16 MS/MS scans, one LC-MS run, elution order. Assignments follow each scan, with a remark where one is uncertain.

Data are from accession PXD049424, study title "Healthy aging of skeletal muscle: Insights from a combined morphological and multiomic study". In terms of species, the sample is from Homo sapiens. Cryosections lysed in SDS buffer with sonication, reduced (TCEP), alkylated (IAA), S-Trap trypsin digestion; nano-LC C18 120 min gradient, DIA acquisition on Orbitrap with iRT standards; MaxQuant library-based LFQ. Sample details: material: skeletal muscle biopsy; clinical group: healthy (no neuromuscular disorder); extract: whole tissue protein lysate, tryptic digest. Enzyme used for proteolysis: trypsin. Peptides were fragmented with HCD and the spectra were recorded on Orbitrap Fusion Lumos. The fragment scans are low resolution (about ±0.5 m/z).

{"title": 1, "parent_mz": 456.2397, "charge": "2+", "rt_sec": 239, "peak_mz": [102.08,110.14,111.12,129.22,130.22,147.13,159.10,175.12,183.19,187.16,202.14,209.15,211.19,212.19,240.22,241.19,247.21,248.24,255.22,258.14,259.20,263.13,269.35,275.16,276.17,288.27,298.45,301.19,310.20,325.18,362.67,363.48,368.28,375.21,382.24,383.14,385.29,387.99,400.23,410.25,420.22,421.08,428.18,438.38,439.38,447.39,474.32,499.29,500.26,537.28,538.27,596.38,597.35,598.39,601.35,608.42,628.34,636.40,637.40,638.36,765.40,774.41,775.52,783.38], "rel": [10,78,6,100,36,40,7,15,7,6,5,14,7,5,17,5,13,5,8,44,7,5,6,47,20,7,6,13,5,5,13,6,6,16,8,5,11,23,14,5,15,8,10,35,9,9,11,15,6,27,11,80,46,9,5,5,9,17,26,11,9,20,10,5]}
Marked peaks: 129.22: y1-H2O, 147.13: y1, 247.21: a2, 275.16: b2, 276.17: y2, 375.21: y3, 387.99: y6++, 410.25: a3, 420.22: b3-H2O, 438.38: b3, 439.38: b3 iso1, 447.39: parent-H2O++, 474.32: y4, 537.28: b4, 538.27: b4 iso1, 608.42: a5, 636.40: b5, 637.40: y5, 638.36: y5 iso1, 765.40: b6, 774.41: y6, 775.52: y6 iso1
Suggested sequence: HHYVVEK
ID confidence: 99%
Precursor mass error: -1.4 ppm
Protein: Titin (TTN, Q8WZ42)
Location: 29408-29414

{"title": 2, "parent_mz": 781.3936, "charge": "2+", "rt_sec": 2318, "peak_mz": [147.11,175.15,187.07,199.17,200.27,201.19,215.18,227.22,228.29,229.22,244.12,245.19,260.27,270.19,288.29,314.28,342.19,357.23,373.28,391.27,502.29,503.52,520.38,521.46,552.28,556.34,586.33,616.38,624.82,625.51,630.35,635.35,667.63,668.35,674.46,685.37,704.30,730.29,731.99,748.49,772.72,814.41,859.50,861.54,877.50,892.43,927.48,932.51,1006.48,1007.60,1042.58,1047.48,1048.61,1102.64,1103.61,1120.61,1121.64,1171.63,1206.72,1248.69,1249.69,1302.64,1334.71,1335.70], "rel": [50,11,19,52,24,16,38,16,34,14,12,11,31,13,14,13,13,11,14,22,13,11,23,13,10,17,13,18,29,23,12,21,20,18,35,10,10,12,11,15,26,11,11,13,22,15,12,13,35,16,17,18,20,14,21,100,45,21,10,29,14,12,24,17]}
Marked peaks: 147.11: y1, 187.07: a2, 215.18: b2, 260.27: y2, 314.28: b3, 373.28: y3-H2O, 391.27: y3, 502.29: y4-H2O, 520.38: y4, 556.34: b5, 635.35: y5, 668.35: b6-NH3, 674.46: y11++, 685.37: b6, 731.99: y12++, 748.49: y6, 772.72: parent-H2O++, 814.41: b7, 859.50: y7-H2O, 877.50: y7, 927.48: b8, 1006.48: y8, 1007.60: y8 iso1, 1042.58: b9, 1120.61: y9, 1121.64: y9 iso1, 1171.63: b10, 1248.69: y10, 1249.69: y10 iso1, 1302.64: b11
Suggested sequence: VN[Deamidated]VKNEEIDEMIK
ID confidence: 99%
Precursor mass error: +1.4 ppm
Protein: Myosin regulatory light chain 2, ventricular/cardiac muscle isoform (MYL2, P10916)
Location: 59-71

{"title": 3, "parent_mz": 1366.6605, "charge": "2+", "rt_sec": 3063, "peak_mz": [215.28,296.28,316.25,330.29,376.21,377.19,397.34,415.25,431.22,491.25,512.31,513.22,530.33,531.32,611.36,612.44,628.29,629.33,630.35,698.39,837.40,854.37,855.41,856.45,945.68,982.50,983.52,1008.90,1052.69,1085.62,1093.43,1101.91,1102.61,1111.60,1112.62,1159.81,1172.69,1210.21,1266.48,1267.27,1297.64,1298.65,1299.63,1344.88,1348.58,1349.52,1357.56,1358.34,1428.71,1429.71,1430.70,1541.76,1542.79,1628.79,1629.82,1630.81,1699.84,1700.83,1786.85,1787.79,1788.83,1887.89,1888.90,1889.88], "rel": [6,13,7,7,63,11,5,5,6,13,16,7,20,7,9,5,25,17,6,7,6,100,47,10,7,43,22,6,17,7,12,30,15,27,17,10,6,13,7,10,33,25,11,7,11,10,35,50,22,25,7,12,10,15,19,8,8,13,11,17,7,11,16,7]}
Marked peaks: 296.28: b3-H2O, 376.21: y4, 377.19: y4 iso1, 397.34: b4-H2O, 415.25: b4, 491.25: y5, 512.31: b5-H2O, 513.22: b5-H2O iso1, 530.33: b5, 531.32: b5 iso1, 611.36: b6-H2O, 628.29: y6, 629.33: b6, 630.35: b6 iso1, 698.39: b7-H2O, 837.40: y8-NH3, 854.37: y8, 855.41: y8 iso1, 945.68: b9, 982.50: y9, 983.52: y9 iso1, 1085.62: b11-H2O, 1111.60: y10, 1112.62: y10 iso1, 1172.69: b12-H2O, 1297.64: y11, 1298.65: y11 iso1, 1357.56: parent-H2O++, 1428.71: y12, 1429.71: y12 iso1, 1541.76: y13, 1542.79: y13 iso1, 1628.79: y14, 1699.84: y15, 1786.85: y16, 1887.89: y17, 1888.90: y17 iso1
Suggested sequence: VTLTDVSQTSASLMWEKPEHDGGSR isolated at M+1
ID confidence: 95%
Protein: Titin (TTN, Q8WZ42)
Location: 25146-25170

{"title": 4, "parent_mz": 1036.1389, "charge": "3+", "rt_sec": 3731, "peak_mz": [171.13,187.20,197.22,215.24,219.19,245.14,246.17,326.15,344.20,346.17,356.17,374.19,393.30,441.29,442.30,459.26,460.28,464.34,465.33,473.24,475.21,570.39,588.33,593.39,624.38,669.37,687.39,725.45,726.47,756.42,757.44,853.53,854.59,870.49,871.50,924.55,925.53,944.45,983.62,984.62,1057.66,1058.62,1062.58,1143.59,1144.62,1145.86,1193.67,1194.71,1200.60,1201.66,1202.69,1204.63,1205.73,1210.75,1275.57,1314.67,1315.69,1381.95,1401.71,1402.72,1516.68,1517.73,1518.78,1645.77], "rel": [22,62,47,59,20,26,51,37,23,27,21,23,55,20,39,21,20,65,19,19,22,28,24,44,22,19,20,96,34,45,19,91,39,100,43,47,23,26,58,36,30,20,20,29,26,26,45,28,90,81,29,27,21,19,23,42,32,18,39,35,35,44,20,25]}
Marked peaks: 187.20: a2, 197.22: b2-H2O or y3++, 215.24: b2, 246.17: y2, 344.20: b3, 393.30: y3, 441.29: b4-H2O, 459.26: b4, 464.34: y4, 465.33: y4 iso1, 588.33: b5, 593.39: y5, 669.37: b6-H2O, 687.39: b6, 756.42: y6, 757.44: y6 iso1, 870.49: y7, 871.50: y7 iso1, 944.45: b8 or b17-H2O++, 983.62: y8, 984.62: y8 iso1, 1057.66: b9, 1058.62: b9 iso1, 1143.59: y9, 1144.62: y9 iso1, 1145.86: y20++, 1200.60: y10, 1201.66: y10 iso1, 1204.63: b10, 1205.73: b10 iso1, 1275.57: b11, 1314.67: y11, 1315.69: y11 iso1, 1381.95: y24++, 1401.71: y12, 1402.72: y12 iso1, 1516.68: y13, 1645.77: y14
Suggested sequence: LTEDEVEKLM[Oxidation]AGQEDSNGC[Carbamidomethyl]INYEAFVK isolated at M+1
ID confidence: 45%
Other contenders: LTEDEVEKLM[Oxidation]AGQEDSN[Deamidated]GC[Carbamidomethyl]INYEAFVK, 35%; LTEDEVEKLM[Oxidation]AGQ[Deamidated]EDSNGC[Carbamidomethyl]INYEAFVK, 10%
Protein: Myosin light chain 3 (MYL3, P08590)
Location: 164-190

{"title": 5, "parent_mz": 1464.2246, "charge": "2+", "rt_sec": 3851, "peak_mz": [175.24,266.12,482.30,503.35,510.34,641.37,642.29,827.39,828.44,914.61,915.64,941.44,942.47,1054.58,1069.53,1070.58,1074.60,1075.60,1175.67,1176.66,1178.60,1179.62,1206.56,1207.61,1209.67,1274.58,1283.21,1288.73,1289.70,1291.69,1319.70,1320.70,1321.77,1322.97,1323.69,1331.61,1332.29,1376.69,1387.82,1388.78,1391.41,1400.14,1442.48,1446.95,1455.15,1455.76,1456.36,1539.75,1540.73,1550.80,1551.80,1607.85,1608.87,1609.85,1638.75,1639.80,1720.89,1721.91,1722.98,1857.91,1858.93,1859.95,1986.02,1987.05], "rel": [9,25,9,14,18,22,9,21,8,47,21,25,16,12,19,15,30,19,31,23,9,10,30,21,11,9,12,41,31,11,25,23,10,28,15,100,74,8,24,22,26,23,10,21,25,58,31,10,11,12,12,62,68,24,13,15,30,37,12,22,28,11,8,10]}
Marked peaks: 175.24: y1, 266.12: b3, 482.30: a5, 503.35: y5, 510.34: b5, 641.37: b6, 642.29: b6 iso1, 827.39: b7, 828.44: b7 iso1, 914.61: y9, 915.64: y9 iso1, 941.44: b8, 942.47: b8 iso1, 1069.53: b9, 1070.58: b9 iso1, 1074.60: y10, 1075.60: y10 iso1, 1175.67: y11, 1176.66: y11 iso1, 1178.60: a10, 1206.56: b10, 1207.61: b10 iso1, 1288.73: y12, 1289.70: y12 iso1, 1291.69: a11, 1319.70: b11, 1320.70: b11 iso1, 1331.61: y23++, 1376.69: b12, 1387.82: y13, 1388.78: y13 iso1, 1539.75: b13, 1540.73: b13 iso1, 1550.80: y14, 1551.80: y14 iso1, 1607.85: y15, 1608.87: y15 iso1, 1638.75: b14, 1639.80: b14 iso1, 1720.89: y16, 1721.91: y16 iso1, 1857.91: y17, 1858.93: y17 iso1, 1986.02: y18, 1987.05: y18 iso1
Suggested sequence: AGHPFMWNQHLGYVLTC[Carbamidomethyl]PSNLGTGLR isolated at M+1
ID confidence: 85%
Other contenders: AGHPFMWN[Deamidated]QHLGYVLTC[Carbamidomethyl]PSNLGTGLR, 5%
The extra dalton could be deamidation or an isotope peak.
Protein: Creatine kinase M-type (CKM, P06732)
Location: 267-292

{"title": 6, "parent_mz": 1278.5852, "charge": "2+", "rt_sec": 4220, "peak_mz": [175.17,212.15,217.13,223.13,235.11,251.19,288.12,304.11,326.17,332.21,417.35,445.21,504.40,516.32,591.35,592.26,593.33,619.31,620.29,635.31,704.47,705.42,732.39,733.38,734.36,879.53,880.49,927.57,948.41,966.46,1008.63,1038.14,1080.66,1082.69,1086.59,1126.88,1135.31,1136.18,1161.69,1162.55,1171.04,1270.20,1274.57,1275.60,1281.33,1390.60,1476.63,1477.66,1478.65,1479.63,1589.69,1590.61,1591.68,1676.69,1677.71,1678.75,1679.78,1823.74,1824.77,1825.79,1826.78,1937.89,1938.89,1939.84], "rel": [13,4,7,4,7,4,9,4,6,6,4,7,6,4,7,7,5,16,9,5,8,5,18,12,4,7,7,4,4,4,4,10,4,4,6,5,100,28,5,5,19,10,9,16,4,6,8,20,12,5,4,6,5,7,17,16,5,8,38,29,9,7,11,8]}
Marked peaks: 175.17: y1, 217.13: b2, 288.12: b3, 504.40: y4, 591.35: a6, 619.31: b6, 635.31: y5, 704.47: a7, 732.39: b7, 879.53: b8, 927.57: y7, 948.41: b9-H2O, 966.46: b9, 1038.14: y17++, 1086.59: y18++, 1135.31: y19++, 1171.04: y20++, 1275.60: y10, 1390.60: y11, 1477.66: y12, 1478.65: y12 iso1, 1590.61: y13, 1591.68: y13 iso1, 1677.71: y14, 1678.75: y14 iso1, 1824.77: y15, 1825.79: y15 iso1, 1937.89: y16
Suggested sequence: SEAPPHIFSISDNAYQ[Deamidated]YMLTDR
ID confidence: 90%
Precursor mass error: -3.1 ppm

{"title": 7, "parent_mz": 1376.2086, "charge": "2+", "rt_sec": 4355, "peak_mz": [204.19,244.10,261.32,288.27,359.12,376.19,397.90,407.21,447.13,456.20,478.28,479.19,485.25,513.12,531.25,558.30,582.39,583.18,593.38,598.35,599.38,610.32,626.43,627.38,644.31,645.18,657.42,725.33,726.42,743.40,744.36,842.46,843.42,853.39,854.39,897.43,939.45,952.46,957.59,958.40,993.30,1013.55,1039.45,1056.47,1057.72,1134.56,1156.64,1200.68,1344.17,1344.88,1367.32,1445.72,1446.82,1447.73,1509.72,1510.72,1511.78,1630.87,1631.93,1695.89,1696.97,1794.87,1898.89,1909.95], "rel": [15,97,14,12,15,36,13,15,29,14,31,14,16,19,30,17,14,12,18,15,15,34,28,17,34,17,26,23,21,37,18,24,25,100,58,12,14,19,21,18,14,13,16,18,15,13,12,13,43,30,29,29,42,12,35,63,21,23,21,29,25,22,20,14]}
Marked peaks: 244.10: y2, 288.27: b3, 407.21: y3, 478.28: y4, 513.12: b5-H2O, 531.25: b5, 593.38: y5, 626.43: b6-H2O, 644.31: b6, 645.18: b6 iso1, 725.33: b7-H2O, 743.40: b7, 744.36: b7 iso1, 842.46: b8, 853.39: y7, 854.39: y7 iso1, 897.43: y16++, 939.45: b9-H2O, 952.46: y8, 957.59: b9, 1039.45: b10-NH3, 1056.47: b10, 1509.72: y13
Suggested sequence: TADQDLVVDVGKPLTM[Oxidation]VVPYDAYPK isolated at M+1
ID confidence: 85%
Other contenders: TADQDLVVDVGKP[Oxidation]LTMVVPYDAYPK isolated at M+1, 10%
Positional isomers that this scan does not fully resolve.
Protein: Titin (TTN, Q8WZ42)
Location: 13931-13955

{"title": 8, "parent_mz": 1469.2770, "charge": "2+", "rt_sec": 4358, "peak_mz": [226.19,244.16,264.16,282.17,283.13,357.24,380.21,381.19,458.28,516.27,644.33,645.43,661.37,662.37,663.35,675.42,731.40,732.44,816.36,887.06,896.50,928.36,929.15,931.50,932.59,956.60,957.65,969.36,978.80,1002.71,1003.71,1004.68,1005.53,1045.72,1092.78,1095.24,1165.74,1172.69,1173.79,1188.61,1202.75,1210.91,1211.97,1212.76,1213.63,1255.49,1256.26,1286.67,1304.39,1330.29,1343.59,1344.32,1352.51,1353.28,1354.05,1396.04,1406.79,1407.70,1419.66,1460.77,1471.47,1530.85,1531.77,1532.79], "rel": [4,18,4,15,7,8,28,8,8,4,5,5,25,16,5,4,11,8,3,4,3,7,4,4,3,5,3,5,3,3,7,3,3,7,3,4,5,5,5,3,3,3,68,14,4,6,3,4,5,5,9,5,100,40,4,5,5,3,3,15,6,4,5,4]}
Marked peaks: 226.19: y2-H2O, 244.16: y2, 357.24: y3, 458.28: y4, 516.27: b5, 644.33: y5, 731.40: y6, 931.50: y8, 1002.71: y9, 1172.69: b12-H2O, 1173.79: b12-NH3, 1406.79: b14, 1407.70: b14 iso1, 1530.85: y14
Suggested sequence: FSPPSPPGKPVVTDITENAATVSWTLPK isolated at M+1
ID confidence: 55%
Other contenders: FSPPSPPGKPVVTDITEN[Deamidated]AATVSWTLPK, 35%
The extra dalton could be deamidation or an isotope peak.
Protein: Titin (TTN, Q8WZ42)
Location: 18628-18655

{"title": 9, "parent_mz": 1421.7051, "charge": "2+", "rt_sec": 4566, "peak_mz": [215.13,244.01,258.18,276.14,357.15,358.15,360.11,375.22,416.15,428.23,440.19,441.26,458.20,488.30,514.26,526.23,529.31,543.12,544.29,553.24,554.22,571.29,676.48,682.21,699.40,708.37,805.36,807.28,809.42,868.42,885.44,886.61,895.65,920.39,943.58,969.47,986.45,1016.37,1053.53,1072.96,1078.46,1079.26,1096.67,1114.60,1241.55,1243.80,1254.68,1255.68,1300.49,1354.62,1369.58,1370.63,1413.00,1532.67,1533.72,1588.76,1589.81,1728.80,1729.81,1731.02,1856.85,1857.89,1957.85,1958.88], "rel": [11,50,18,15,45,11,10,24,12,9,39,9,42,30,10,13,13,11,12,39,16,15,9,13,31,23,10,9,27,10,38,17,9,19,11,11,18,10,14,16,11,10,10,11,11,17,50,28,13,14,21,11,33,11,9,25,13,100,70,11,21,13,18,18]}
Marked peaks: 244.01: b2, 258.18: y2-H2O, 276.14: y2, 357.15: b3, 375.22: y3, 440.19: b4-H2O, 458.20: b4, 488.30: y4, 553.24: b5-H2O, 571.29: b5, 676.48: y13-H2O++, 682.21: b6-NH3, 699.40: b6, 708.37: y6, 809.42: y7, 868.42: b7-NH3, 885.44: b7, 886.61: b7 iso1, 895.65: b16++, 969.47: b8-NH3, 986.45: b8, 1053.53: y9, 1096.67: b20++ or b9-H2O, 1114.60: b9, 1243.80: y22++, 1254.68: y12, 1255.68: y12 iso1, 1300.49: y23++, 1369.58: y13, 1370.63: y13 iso1, 1413.00: parent-H2O++, 1532.67: y14, 1533.72: y14 iso1, 1588.76: b13, 1589.81: b13 iso1, 1728.80: y16, 1729.81: y16 iso1, 1856.85: y17, 1857.89: y17 iso1, 1957.85: y18, 1958.88: y18 iso1
Suggested sequence: NEITLQWTKPVYDGGSMITGYIVEK
ID confidence: 90%
Precursor mass error: -10.6 ppm
Protein: Titin (TTN, Q8WZ42)
Location: 24462-24486

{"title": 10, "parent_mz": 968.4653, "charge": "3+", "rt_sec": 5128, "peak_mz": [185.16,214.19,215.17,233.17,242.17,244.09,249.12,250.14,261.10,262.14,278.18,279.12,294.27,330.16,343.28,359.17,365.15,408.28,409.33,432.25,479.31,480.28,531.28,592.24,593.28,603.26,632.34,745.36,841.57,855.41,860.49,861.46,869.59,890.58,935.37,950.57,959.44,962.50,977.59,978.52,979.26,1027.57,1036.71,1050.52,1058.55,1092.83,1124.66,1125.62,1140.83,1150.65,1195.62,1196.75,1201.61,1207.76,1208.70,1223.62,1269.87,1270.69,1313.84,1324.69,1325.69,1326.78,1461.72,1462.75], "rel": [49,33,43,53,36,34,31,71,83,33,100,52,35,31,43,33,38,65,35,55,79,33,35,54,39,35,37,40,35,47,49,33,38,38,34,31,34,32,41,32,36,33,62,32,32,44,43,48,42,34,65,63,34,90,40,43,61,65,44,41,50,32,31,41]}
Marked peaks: 214.19: a3, 242.17: b3, 294.27: y2, 343.28: b4, 408.28: y3, 479.31: y4, 480.28: y4 iso1, 592.24: y5, 869.59: y15++, 890.58: y8, 962.50: parent-H2O+++, 977.59: y9, 1092.83: y19++, 1124.66: y10, 1195.62: y11, 1324.69: y12, 1461.72: y13
Suggested sequence: AGLTM[Oxidation]NDIDAFEFHEAFSGQILANFK isolated at M+1
ID confidence: 85%
Protein: Trifunctional enzyme subunit beta, mitochondrial (HADHB, P55084)
Location: 366-391

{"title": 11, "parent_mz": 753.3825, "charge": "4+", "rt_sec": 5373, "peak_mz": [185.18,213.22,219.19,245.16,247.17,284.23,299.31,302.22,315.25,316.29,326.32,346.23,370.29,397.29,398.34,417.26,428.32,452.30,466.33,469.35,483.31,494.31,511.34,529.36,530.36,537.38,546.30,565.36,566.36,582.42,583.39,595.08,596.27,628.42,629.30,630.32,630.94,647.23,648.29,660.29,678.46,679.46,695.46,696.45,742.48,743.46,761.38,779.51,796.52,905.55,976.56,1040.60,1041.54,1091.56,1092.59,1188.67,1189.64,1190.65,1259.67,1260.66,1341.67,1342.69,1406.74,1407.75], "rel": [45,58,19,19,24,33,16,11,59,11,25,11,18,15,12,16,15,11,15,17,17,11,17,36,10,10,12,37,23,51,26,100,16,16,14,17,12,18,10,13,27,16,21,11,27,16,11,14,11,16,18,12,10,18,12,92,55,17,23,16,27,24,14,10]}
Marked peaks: 185.18: a2, 213.22: b2, 315.25: y3, 326.32: b3, 397.29: b4, 428.32: y4, 483.31: a5, 494.31: b5-NH3, 511.34: b5, 529.36: y5, 530.36: y5 iso1, 546.30: y10++, 565.36: b6-NH3, 582.42: b6, 583.39: b6 iso1, 595.08: y11++, 628.42: y6, 630.32: y12++, 678.46: b7-NH3, 679.46: b7-NH3 iso1, 695.46: b7, 696.45: b7 iso1, 742.48: y7, 743.46: y7 iso1, 779.51: b8-NH3, 796.52: b8, 905.55: y8, 976.56: y9, 1040.60: b10, 1091.56: y10, 1092.59: y10 iso1, 1188.67: y11, 1189.64: y11 iso1, 1259.67: y12, 1260.66: y12 iso1, 1341.67: b13, 1406.74: y13, 1407.75: y13 iso1
Suggested sequence: LVIANALTEDEGDYVFAPDAYNVTLPAK isolated at M+1
ID confidence: 90%
Other contenders: LVIAN[Deamidated]ALTEDEGDYVFAPDAYNVTLPAK, 10%
The extra dalton could be deamidation or an isotope peak.
Protein: Myosin-binding protein C, slow-type (MYBPC1, Q00872)
Location: 488-515

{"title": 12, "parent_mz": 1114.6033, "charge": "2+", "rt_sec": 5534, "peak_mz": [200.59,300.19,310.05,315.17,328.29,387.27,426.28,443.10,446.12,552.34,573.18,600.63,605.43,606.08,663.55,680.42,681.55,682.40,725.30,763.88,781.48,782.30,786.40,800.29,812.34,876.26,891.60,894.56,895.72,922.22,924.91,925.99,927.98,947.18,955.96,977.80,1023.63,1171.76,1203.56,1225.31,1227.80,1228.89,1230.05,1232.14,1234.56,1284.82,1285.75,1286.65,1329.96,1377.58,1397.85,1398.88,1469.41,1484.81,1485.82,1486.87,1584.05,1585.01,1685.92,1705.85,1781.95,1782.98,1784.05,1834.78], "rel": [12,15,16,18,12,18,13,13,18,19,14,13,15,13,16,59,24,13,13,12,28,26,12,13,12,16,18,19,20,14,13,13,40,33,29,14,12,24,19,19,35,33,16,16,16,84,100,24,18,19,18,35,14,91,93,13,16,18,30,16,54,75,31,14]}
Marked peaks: 300.19: b3-H2O, 387.27: y3, 446.12: b4, 605.43: y11-H2O++, 680.42: y6, 681.55: y6 iso1, 725.30: b7-H2O, 781.48: y7, 812.34: b8-H2O, 891.60: y17++, 894.56: y8, 1023.63: y9, 1227.80: y11, 1228.89: y11 iso1, 1284.82: y12, 1397.85: y13, 1484.81: y14, 1485.82: y14 iso1, 1584.05: y15, 1585.01: y15 iso1, 1781.95: y17
Suggested sequence: MSVQPTVSLGGFEITPPVVLR isolated at M+1
ID confidence: 20%
Other contenders: MSVQ[Deamidated]PTVSLGGFEITPPVVLR, 5%

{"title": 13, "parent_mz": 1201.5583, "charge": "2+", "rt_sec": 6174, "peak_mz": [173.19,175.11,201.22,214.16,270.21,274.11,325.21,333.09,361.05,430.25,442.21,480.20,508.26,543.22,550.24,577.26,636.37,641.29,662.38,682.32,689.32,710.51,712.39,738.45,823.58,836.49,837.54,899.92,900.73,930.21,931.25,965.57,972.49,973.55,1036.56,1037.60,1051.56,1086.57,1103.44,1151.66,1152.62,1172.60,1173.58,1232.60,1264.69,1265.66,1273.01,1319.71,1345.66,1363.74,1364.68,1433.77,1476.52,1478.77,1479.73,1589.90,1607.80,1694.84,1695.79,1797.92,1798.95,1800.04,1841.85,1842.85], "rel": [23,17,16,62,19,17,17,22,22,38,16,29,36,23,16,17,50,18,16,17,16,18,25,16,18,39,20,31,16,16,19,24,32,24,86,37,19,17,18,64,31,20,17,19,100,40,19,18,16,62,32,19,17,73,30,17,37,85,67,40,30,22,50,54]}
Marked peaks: 173.19: a2, 175.11: y1, 201.22: b2, 270.21: b3-H2O, 430.25: b4-H2O, 508.26: y3, 543.22: b5-H2O, 636.37: y4, 682.32: y11++, 836.49: y6, 837.54: y6 iso1, 965.57: y7, 1036.56: y8, 1037.60: y8 iso1, 1151.66: y9, 1152.62: y9 iso1, 1264.69: y10, 1265.66: y10 iso1, 1345.66: y11-H2O, 1363.74: y11, 1364.68: y11 iso1, 1478.77: y12, 1479.73: y12 iso1, 1607.80: y13, 1694.84: y14, 1695.79: y14 iso1, 1841.85: y15, 1842.85: y15 iso1
Suggested sequence: SLSC[Carbamidomethyl]LFSEDVLDAESIQWFR
ID confidence: 90%
Precursor mass error: -10.0 ppm
Protein: Myomesin-3 (MYOM3, Q5VTT5)
Location: 289-308

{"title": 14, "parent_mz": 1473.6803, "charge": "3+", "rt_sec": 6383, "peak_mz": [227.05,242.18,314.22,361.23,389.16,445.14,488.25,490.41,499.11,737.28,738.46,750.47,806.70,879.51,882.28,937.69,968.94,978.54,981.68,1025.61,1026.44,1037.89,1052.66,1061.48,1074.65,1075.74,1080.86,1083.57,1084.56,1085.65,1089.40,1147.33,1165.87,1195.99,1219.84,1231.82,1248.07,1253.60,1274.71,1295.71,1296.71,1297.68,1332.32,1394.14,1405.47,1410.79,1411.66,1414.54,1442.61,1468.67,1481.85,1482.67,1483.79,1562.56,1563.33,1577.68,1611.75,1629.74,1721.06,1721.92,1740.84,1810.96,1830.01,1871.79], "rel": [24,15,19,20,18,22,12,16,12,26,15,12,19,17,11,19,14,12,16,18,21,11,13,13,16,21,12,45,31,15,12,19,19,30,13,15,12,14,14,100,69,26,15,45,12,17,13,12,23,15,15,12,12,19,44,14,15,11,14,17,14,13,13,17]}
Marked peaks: 242.18: b2, 361.23: y3, 490.41: y4, 750.47: y6, 879.51: y7, 978.54: b8, 1026.44: y8, 1061.48: b9-H2O, 1083.57: y9, 1084.56: y9 iso1, 1089.40: b18++, 1195.99: b20++, 1274.71: y23++, 1295.71: y11, 1296.71: y11 iso1, 1332.32: y24++, 1410.79: y12, 1411.66: y12 iso1, 1481.85: y13, 1482.67: y13 iso1, 1562.56: b27++, 1577.68: y28++, 1721.06: y30++, 1810.96: y16
Suggested sequence: LKPESMYETWEDDMDGIHIVAFAEEADPDGFEFLETLK isolated at M+1
ID confidence: 90%
Protein: Calsequestrin-1 (CASQ1, P31415)
Location: 267-304

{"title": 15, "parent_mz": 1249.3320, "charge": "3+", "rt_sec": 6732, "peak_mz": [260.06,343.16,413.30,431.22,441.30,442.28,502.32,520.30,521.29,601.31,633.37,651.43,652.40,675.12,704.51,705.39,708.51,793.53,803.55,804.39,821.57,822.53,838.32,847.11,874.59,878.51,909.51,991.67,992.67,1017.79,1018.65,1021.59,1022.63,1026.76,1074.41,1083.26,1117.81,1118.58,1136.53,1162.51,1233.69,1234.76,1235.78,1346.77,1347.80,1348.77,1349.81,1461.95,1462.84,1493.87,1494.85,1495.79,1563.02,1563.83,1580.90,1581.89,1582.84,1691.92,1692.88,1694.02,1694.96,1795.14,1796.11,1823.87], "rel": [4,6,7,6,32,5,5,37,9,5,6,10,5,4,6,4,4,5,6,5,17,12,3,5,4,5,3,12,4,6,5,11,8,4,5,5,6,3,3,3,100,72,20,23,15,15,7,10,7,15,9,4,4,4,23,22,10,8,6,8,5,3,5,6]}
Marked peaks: 413.30: a5, 441.30: b5, 442.28: b5 iso1, 502.32: y4-H2O, 520.30: y4, 651.43: b7, 652.40: b7 iso1, 675.12: b15++, 704.51: y6, 708.51: b8, 793.53: a9, 821.57: b9, 874.59: y8, 878.51: b10, 991.67: b11, 992.67: b11 iso1, 1021.59: y9, 1022.63: y9 iso1, 1026.76: b21++, 1117.81: b23-H2O++, 1136.53: y10, 1233.69: y11, 1234.76: y11 iso1, 1346.77: y12, 1347.80: y12 iso1, 1348.77: b15, 1349.81: b15 iso1, 1461.95: b16, 1493.87: y13, 1494.85: y13 iso1, 1563.83: y14-NH3, 1580.90: y14, 1581.89: y14 iso1, 1691.92: b18, 1692.88: b18 iso1, 1694.02: y15, 1694.96: y15 iso1
Suggested sequence: RGGAVPIGIGIGNADITEMQTISFIPDFAVAIPTFR isolated at M+1
ID confidence: 85%
Protein: Collagen alpha-3(VI) chain (COL6A3, P12111)
Location: 1157-1192

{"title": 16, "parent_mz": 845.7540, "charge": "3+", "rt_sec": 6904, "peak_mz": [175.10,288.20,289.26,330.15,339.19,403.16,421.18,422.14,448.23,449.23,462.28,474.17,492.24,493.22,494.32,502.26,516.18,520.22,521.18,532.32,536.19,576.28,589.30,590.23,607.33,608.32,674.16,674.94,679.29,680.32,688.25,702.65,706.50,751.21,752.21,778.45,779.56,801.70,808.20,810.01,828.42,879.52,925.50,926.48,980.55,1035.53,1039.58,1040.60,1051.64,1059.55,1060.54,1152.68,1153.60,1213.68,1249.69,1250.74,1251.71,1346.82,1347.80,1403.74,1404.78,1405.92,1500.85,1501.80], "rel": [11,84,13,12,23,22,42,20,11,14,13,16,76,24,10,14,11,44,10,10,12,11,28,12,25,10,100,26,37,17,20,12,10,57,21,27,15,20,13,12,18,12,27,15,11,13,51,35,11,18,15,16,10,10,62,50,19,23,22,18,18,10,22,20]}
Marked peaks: 175.10: y1, 288.20: y2, 403.16: y3 or b4-H2O, 421.18: b4, 492.24: a5, 502.26: b5-H2O, 520.22: b5, 521.18: b5 iso1, 532.32: y4, 589.30: b6-H2O, 590.23: b6-H2O iso1, 607.33: b6, 608.32: b6 iso1, 674.16: y11++, 679.29: y5, 680.32: y5 iso1, 688.25: b7-H2O, 702.65: y12++, 751.21: y13++, 778.45: y6, 779.56: y6 iso1, 801.70: y14++, 879.52: b17++, 925.50: y7, 926.48: y7 iso1, 1035.53: b10, 1039.58: y8, 1040.60: y8 iso1, 1152.68: y9, 1153.60: y9 iso1, 1249.69: y10, 1250.74: y10 iso1, 1346.82: y11, 1347.80: y11 iso1, 1403.74: y12, 1404.78: y12 iso1, 1500.85: y13, 1501.80: y13 iso1
Suggested sequence: APC[Trioxidation]TVSVLDTPGPPINFVFEDIR
ID confidence: 85%
Precursor mass error: +1.5 ppm
Protein: Titin (TTN, Q8WZ42)
Location: 15719-15741